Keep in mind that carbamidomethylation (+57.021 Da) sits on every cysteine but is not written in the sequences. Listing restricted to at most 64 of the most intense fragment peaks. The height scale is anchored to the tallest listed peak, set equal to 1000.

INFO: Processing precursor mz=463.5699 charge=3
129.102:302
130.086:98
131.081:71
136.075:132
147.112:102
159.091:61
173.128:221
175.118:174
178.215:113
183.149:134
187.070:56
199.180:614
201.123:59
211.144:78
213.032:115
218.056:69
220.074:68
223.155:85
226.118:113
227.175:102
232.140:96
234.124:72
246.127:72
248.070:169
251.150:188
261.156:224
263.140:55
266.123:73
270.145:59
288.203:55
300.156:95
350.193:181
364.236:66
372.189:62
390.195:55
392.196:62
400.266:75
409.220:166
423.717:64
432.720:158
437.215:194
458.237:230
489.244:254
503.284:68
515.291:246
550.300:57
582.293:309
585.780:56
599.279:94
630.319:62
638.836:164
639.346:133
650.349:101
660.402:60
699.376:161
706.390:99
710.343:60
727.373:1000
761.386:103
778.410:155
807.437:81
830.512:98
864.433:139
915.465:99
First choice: SCLLHQFIENK (prob. 0.99)
Modified residues: only the fixed ones
Molecular formula: C61H97N17O18S
Explained intensity: 22%
Bonds covered: 8 of 10
Protein: Ras-related protein Rab-4B (RAB4B, P61018)
Protein positions: 22-32
Residues the ladder does not order: S1-C2
What each peak is:
129.102	y1-H2O+
130.086	y1-NH3+
131.081	y2++
147.112	y1+
220.074	a2+
248.070	b2+
261.156	y2+
372.189	y3-H2O+
390.195	y3+
458.237	y7++
503.284	y4+
650.349	y5+
761.386	y6-NH3+
778.410	y6+
915.465	y7+

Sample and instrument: The sample derives from Homo sapiens. Conditions of this sample: material: retinal pigment epithelium, organelle-enriched fraction; clinical group: early AMD (Minnesota Grading System stage 2). The protein sample was treated with trypsin for digestion. Measured on Orbitrap Fusion Lumos.